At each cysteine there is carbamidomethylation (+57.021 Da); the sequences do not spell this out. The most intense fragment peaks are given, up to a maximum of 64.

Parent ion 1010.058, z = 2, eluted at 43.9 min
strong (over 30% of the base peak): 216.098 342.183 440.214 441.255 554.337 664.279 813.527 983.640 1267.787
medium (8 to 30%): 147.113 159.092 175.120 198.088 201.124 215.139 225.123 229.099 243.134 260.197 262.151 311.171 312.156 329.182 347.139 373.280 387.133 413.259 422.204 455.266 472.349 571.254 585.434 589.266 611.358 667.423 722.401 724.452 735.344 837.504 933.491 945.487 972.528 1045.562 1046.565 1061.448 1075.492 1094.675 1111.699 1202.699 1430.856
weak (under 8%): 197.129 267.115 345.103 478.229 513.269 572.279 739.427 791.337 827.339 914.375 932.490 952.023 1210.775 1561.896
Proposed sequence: ELSQMYGVQGIPMLVIIK
How sure: 99%
Mods: none
Chemical formula: C92H155N21O25S2
Calculated monoisotopic mass: 2018.0944 Da
Cleavages seen: 13 of 17
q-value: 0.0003
Observed mass: 2018.101 Da
Residues the ladder does not order: E1-L2, S3-Q4, G10-I11, P12-M13
Interpreted peaks:
147.11: y1
198.09: internal-SQ-H2O
201.12: internal-LS
215.14: a2
216.10: internal-SQ
225.12: b2-H2O
229.10: internal-PM
243.13: b2
260.20: y2
311.17: internal-LSQ-H2O
312.16: b3-H2O
329.18: internal-LSQ
342.18: internal-IPM
347.14: internal-SQM
373.28: y3
440.21: b4-H2O
441.26: internal-PMLV
455.27: internal-IPML
472.35: y4
554.34: internal-PMLVI
571.25: b5-H2O
585.43: y5
589.27: b5
667.42: internal-PMLVII
791.34: b7-H2O
813.53: y7
983.64: y9
1075.49: b10-H2O
1094.68: y10-NH3
1111.70: y10
1210.78: y11
1267.79: y12
1430.86: y13
1561.90: y14

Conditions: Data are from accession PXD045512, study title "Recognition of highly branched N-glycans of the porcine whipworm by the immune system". Organism(s): Trichuris suis. SDS-PAGE band excised, reduced, alkylated, in-gel trypsin digestion; nano-LC on Acclaim PepMap C18 (25 cm) with acetonitrile/formic acid gradient; Q Exactive HF Orbitrap, positive mode, top-10 HCD data-dependent acquisition. Peptides were generated by digestion with trypsin.